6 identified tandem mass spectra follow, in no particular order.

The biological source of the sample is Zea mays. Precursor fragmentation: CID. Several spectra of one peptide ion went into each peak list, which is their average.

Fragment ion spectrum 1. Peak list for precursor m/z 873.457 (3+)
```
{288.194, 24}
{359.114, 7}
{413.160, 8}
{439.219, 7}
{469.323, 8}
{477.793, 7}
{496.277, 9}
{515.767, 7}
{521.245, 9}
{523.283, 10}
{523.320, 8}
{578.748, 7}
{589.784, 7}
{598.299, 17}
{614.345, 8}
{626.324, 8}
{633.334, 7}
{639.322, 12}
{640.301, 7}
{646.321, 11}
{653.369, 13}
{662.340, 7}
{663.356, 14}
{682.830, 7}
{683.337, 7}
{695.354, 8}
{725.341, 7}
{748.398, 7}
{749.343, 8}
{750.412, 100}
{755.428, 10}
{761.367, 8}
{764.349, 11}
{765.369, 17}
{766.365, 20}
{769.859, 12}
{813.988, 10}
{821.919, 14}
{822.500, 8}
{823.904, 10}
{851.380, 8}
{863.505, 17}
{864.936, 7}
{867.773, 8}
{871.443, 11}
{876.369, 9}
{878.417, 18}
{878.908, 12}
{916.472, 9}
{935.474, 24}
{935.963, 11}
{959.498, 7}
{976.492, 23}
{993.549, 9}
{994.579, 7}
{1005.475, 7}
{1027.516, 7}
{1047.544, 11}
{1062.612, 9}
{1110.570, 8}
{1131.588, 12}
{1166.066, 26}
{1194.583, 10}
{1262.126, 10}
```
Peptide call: PAEDITHLVFATSSSAQLPHIDLR (99%)
Modifications: none
Marked peaks:
```
{288.194, 24} "y2"
{359.114, 7} "?"
{413.160, 8} "b4"
{439.219, 7} "b8(2+)"
{469.323, 8} "?"
{477.793, 7} "?"
{496.277, 9} "y8(2+)"
{515.767, 7} "?"
{521.245, 9} "?"
{523.283, 10} "y9-NH3(2+)"
{523.320, 8} "?"
{578.748, 7} "?"
{589.784, 7} "?"
{598.299, 17} "?"
{614.345, 8} "?"
{626.324, 8} "?"
{633.334, 7} "?"
{639.322, 12} "b12-H2O(2+)"
{640.301, 7} "?"
{646.321, 11} "?"
{653.369, 13} "y5"
{662.340, 7} "y12(2+)"
{663.356, 14} "?"
{682.830, 7} "b13-H2O(2+)"
{683.337, 7} "b13-H2O(2+) M+1"
{695.354, 8} "?"
{725.341, 7} "?"
{748.398, 7} "y14(2+)"
{749.343, 8} "?"
{750.412, 100} "y6"
{755.428, 10} "?"
{761.367, 8} "?"
{764.349, 11} "b7"
{765.369, 17} "?"
{766.365, 20} "?"
{769.859, 12} "b15-H2O(2+)"
{813.988, 10} "?"
{821.919, 14} "y15(2+)"
{822.500, 8} "?"
{823.904, 10} "?"
{851.380, 8} "?"
{863.505, 17} "y7"
{864.936, 7} "?"
{867.773, 8} "parent-NH3(3+)"
{871.443, 11} "y16(2+)"
{876.369, 9} "?"
{878.417, 18} "b17(2+)"
{878.908, 12} "b17(2+) M+1"
{916.472, 9} "?"
{935.474, 24} "?"
{935.963, 11} "?"
{959.498, 7} "?"
{976.492, 23} "b9"
{993.549, 9} "?"
{994.579, 7} "?"
{1005.475, 7} "?"
{1027.516, 7} "?"
{1047.544, 11} "?"
{1062.612, 9} "y9"
{1110.570, 8} "?"
{1131.588, 12} "y10-H2O"
{1166.066, 26} "b22(2+)"
{1194.583, 10} "b11"
{1262.126, 10} "?"
```

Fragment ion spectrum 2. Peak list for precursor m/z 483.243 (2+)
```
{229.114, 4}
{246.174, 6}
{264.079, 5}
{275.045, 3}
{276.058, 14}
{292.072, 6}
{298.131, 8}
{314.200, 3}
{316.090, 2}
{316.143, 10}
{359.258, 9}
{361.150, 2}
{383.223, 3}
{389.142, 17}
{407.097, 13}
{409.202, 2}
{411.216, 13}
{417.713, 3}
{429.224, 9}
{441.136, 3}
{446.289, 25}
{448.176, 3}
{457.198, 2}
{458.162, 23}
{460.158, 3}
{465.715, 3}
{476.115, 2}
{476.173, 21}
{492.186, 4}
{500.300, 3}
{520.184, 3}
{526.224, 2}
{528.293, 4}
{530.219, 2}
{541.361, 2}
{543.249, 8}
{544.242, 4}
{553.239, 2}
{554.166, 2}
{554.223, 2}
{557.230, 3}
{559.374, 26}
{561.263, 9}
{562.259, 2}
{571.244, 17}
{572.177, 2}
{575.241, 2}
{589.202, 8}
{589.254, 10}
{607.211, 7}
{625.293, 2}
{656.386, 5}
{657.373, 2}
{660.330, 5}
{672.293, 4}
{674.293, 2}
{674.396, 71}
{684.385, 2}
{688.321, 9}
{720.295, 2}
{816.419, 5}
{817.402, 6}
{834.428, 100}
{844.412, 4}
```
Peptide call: MC[Carbamidomethyl]DLSLVK (99%)
Modifications: carbamidomethylation on C2
Marked peaks:
```
{229.114, 4} "int. DL"
{246.174, 6} "y2"
{264.079, 5} "a2"
{275.045, 3} "?"
{276.058, 14} "int. C[Carbamidomethyl]D"
{292.072, 6} "b2"
{298.131, 8} "int. DLS-H2O"
{314.200, 3} "int. LSL"
{316.090, 2} "?"
{316.143, 10} "int. DLS"
{359.258, 9} "y3"
{361.150, 2} "?"
{383.223, 3} "?"
{389.142, 17} "int. C[Carbamidomethyl]DL"
{407.097, 13} "b3"
{409.202, 2} "y7-NH3(2+)"
{411.216, 13} "?"
{417.713, 3} "y7(2+)"
{429.224, 9} "int. DLSL"
{441.136, 3} "?"
{446.289, 25} "y4"
{448.176, 3} "?"
{457.198, 2} "?"
{458.162, 23} "?"
{460.158, 3} "?"
{465.715, 3} "?"
{476.115, 2} "?"
{476.173, 21} "int. C[Carbamidomethyl]DLS"
{492.186, 4} "a4"
{500.300, 3} "?"
{520.184, 3} "b4"
{526.224, 2} "?"
{528.293, 4} "?"
{530.219, 2} "?"
{541.361, 2} "y5-H2O"
{543.249, 8} "?"
{544.242, 4} "?"
{553.239, 2} "?"
{554.166, 2} "?"
{554.223, 2} "?"
{557.230, 3} "?"
{559.374, 26} "y5"
{561.263, 9} "?"
{562.259, 2} "?"
{571.244, 17} "?"
{572.177, 2} "?"
{575.241, 2} "?"
{589.202, 8} "b5-H2O"
{589.254, 10} "?"
{607.211, 7} "b5"
{625.293, 2} "?"
{656.386, 5} "y6-H2O"
{657.373, 2} "y6-NH3"
{660.330, 5} "?"
{672.293, 4} "?"
{674.293, 2} "?"
{674.396, 71} "y6"
{684.385, 2} "?"
{688.321, 9} "?"
{720.295, 2} "b6"
{816.419, 5} "y7-H2O"
{817.402, 6} "y7-NH3"
{834.428, 100} "y7"
{844.412, 4} "?"
```

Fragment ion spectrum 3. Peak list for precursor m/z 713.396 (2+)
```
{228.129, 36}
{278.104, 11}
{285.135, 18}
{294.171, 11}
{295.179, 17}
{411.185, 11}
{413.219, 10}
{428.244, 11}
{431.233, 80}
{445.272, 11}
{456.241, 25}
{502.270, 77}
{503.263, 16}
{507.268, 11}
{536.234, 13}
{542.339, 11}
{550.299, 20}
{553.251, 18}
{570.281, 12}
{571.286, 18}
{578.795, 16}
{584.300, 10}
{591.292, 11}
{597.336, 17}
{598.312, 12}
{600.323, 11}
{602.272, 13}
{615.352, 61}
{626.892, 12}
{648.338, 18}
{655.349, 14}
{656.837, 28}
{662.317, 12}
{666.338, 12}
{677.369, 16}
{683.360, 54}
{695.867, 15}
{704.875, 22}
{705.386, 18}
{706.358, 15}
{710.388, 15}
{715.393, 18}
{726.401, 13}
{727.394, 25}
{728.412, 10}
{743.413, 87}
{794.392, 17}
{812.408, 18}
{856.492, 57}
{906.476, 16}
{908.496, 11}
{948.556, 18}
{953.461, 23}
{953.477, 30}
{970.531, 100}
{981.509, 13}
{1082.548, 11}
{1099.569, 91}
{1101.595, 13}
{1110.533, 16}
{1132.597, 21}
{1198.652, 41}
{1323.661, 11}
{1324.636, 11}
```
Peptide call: LNVENIQIAHFK (99%)
Modifications: none
Marked peaks:
```
{228.129, 36} "b2"
{278.104, 11} "?"
{285.135, 18} "int. HF"
{294.171, 11} "y2"
{295.179, 17} "?"
{411.185, 11} "?"
{413.219, 10} "y3-H2O"
{428.244, 11} "a4"
{431.233, 80} "y3"
{445.272, 11} "?"
{456.241, 25} "b4"
{502.270, 77} "y4"
{503.263, 16} "?"
{507.268, 11} "?"
{536.234, 13} "?"
{542.339, 11} "?"
{550.299, 20} "y9(2+)"
{553.251, 18} "b5-NH3"
{570.281, 12} "b5"
{571.286, 18} "?"
{578.795, 16} "?"
{584.300, 10} "?"
{591.292, 11} "?"
{597.336, 17} "?"
{598.312, 12} "y5-NH3"
{600.323, 11} "?"
{602.272, 13} "?"
{615.352, 61} "y5"
{626.892, 12} "?"
{648.338, 18} "y11-NH3(2+)"
{655.349, 14} "?"
{656.837, 28} "y11(2+)"
{662.317, 12} "?"
{666.338, 12} "b6-NH3"
{677.369, 16} "?"
{683.360, 54} "b6"
{695.867, 15} "?"
{704.875, 22} "parent-NH3(2+)"
{705.386, 18} "parent-NH3(2+) M+1"
{706.358, 15} "?"
{710.388, 15} "?"
{715.393, 18} "?"
{726.401, 13} "y6-NH3"
{727.394, 25} "?"
{728.412, 10} "?"
{743.413, 87} "y6"
{794.392, 17} "b7-NH3"
{812.408, 18} "?"
{856.492, 57} "y7"
{906.476, 16} "b8-H2O"
{908.496, 11} "?"
{948.556, 18} "?"
{953.461, 23} "?"
{953.477, 30} "?"
{970.531, 100} "y8"
{981.509, 13} "?"
{1082.548, 11} "y9-NH3"
{1099.569, 91} "y9"
{1101.595, 13} "?"
{1110.533, 16} "?"
{1132.597, 21} "b10"
{1198.652, 41} "y10"
{1323.661, 11} "?"
{1324.636, 11} "?"
```

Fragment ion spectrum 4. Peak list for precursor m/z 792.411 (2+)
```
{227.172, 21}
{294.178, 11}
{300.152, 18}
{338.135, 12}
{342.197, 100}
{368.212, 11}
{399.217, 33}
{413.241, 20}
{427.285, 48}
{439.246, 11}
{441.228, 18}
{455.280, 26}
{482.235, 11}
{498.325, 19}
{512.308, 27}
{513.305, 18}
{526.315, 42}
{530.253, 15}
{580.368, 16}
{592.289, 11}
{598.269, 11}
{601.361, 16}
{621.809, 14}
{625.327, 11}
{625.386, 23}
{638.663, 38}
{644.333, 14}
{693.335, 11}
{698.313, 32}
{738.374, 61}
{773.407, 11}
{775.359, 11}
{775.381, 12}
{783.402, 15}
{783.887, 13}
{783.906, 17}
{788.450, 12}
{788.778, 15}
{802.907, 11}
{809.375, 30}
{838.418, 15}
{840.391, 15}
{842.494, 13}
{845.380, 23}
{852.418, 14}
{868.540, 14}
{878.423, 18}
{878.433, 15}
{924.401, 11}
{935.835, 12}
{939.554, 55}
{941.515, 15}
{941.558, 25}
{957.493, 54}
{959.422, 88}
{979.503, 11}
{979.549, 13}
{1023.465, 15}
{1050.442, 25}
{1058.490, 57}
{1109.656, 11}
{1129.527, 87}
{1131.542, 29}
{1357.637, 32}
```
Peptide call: LIDIAVNFTDGMFK (99%)
Modifications: none
Marked peaks:
```
{227.172, 21} "b2"
{294.178, 11} "y2"
{300.152, 18} "int. DIA"
{338.135, 12} "?"
{342.197, 100} "b3"
{368.212, 11} "?"
{399.217, 33} "int. DIAV"
{413.241, 20} "int. IDIA"
{427.285, 48} "a4"
{439.246, 11} "?"
{441.228, 18} "?"
{455.280, 26} "b4"
{482.235, 11} "y4"
{498.325, 19} "a5"
{512.308, 27} "?"
{513.305, 18} "?"
{526.315, 42} "b5"
{530.253, 15} "?"
{580.368, 16} "?"
{592.289, 11} "?"
{598.269, 11} "?"
{601.361, 16} "?"
{621.809, 14} "y11(2+)"
{625.327, 11} "?"
{625.386, 23} "b6"
{638.663, 38} "?"
{644.333, 14} "?"
{693.335, 11} "?"
{698.313, 32} "y6"
{738.374, 61} "?"
{773.407, 11} "?"
{775.359, 11} "?"
{775.381, 12} "?"
{783.402, 15} "parent-H2O(2+)"
{783.887, 13} "parent-NH3(2+)"
{783.906, 17} "parent-H2O(2+) M+1"
{788.450, 12} "?"
{788.778, 15} "?"
{802.907, 11} "?"
{809.375, 30} "?"
{838.418, 15} "?"
{840.391, 15} "?"
{842.494, 13} "?"
{845.380, 23} "y7"
{852.418, 14} "?"
{868.540, 14} "?"
{878.423, 18} "?"
{878.433, 15} "?"
{924.401, 11} "?"
{935.835, 12} "?"
{939.554, 55} "?"
{941.515, 15} "?"
{941.558, 25} "?"
{957.493, 54} "?"
{959.422, 88} "y8"
{979.503, 11} "?"
{979.549, 13} "?"
{1023.465, 15} "?"
{1050.442, 25} "?"
{1058.490, 57} "y9"
{1109.656, 11} "?"
{1129.527, 87} "y10"
{1131.542, 29} "?"
{1357.637, 32} "y12"
```

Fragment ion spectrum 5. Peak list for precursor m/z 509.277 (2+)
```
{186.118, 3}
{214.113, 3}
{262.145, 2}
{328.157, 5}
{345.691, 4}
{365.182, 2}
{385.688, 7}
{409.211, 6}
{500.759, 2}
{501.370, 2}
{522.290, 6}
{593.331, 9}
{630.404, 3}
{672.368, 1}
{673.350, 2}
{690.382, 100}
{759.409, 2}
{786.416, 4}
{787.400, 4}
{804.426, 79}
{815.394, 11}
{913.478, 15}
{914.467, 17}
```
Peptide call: NVNPALFSR (99%)
Modifications: none
Marked peaks:
```
{186.118, 3} "a2"
{214.113, 3} "b2"
{262.145, 2} "y2"
{328.157, 5} "b3"
{345.691, 4} "y6(2+)"
{365.182, 2} "?"
{385.688, 7} "?"
{409.211, 6} "y3"
{500.759, 2} "parent-NH3(2+)"
{501.370, 2} "?"
{522.290, 6} "y4"
{593.331, 9} "y5"
{630.404, 3} "?"
{672.368, 1} "y6-H2O"
{673.350, 2} "y6-NH3"
{690.382, 100} "y6"
{759.409, 2} "?"
{786.416, 4} "y7-H2O"
{787.400, 4} "y7-NH3"
{804.426, 79} "y7"
{815.394, 11} "?"
{913.478, 15} "?"
{914.467, 17} "?"
```

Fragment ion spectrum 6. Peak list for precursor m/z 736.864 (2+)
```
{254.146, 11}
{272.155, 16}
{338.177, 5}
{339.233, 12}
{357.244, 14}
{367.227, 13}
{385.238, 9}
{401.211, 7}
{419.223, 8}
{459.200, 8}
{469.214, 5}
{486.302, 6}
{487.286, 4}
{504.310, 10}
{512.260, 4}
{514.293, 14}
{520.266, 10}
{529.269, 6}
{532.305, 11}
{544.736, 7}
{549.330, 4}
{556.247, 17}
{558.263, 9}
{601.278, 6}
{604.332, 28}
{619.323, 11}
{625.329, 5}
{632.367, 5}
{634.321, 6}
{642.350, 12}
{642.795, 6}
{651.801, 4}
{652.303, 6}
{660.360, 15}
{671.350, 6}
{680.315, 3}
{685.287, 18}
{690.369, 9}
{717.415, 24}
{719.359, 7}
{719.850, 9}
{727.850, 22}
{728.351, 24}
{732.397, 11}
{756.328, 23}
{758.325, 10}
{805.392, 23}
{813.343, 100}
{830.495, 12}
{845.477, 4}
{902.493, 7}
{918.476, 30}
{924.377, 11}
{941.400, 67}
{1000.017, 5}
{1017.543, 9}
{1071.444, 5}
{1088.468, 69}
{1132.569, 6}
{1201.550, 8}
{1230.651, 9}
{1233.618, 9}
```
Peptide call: LGTIFQGAESMYR (99%)
Modifications: none
Marked peaks:
```
{254.146, 11} "b3-H2O"
{272.155, 16} "b3"
{338.177, 5} "y2"
{339.233, 12} "?"
{357.244, 14} "a4"
{367.227, 13} "b4-H2O"
{385.238, 9} "b4"
{401.211, 7} "?"
{419.223, 8} "int. GTIF"
{459.200, 8} "?"
{469.214, 5} "y3"
{486.302, 6} "?"
{487.286, 4} "?"
{504.310, 10} "a5"
{512.260, 4} "?"
{514.293, 14} "b5-H2O"
{520.266, 10} "?"
{529.269, 6} "?"
{532.305, 11} "b5"
{544.736, 7} "y9(2+)"
{549.330, 4} "?"
{556.247, 17} "y4"
{558.263, 9} "?"
{601.278, 6} "y10(2+)"
{604.332, 28} "?"
{619.323, 11} "?"
{625.329, 5} "?"
{632.367, 5} "a6"
{634.321, 6} "?"
{642.350, 12} "b6-H2O"
{642.795, 6} "y11-H2O(2+)"
{651.801, 4} "y11(2+)"
{652.303, 6} "y11(2+) M+1"
{660.360, 15} "b6"
{671.350, 6} "?"
{680.315, 3} "y12(2+)"
{685.287, 18} "y5"
{690.369, 9} "?"
{717.415, 24} "?"
{719.359, 7} "?"
{719.850, 9} "?"
{727.850, 22} "parent-H2O(2+)"
{728.351, 24} "parent-H2O(2+) M+1"
{732.397, 11} "?"
{756.328, 23} "y6"
{758.325, 10} "?"
{805.392, 23} "?"
{813.343, 100} "y7"
{830.495, 12} "?"
{845.477, 4} "?"
{902.493, 7} "?"
{918.476, 30} "?"
{924.377, 11} "y8-NH3"
{941.400, 67} "y8"
{1000.017, 5} "?"
{1017.543, 9} "?"
{1071.444, 5} "y9-NH3"
{1088.468, 69} "y9"
{1132.569, 6} "?"
{1201.550, 8} "y10"
{1230.651, 9} "?"
{1233.618, 9} "?"
```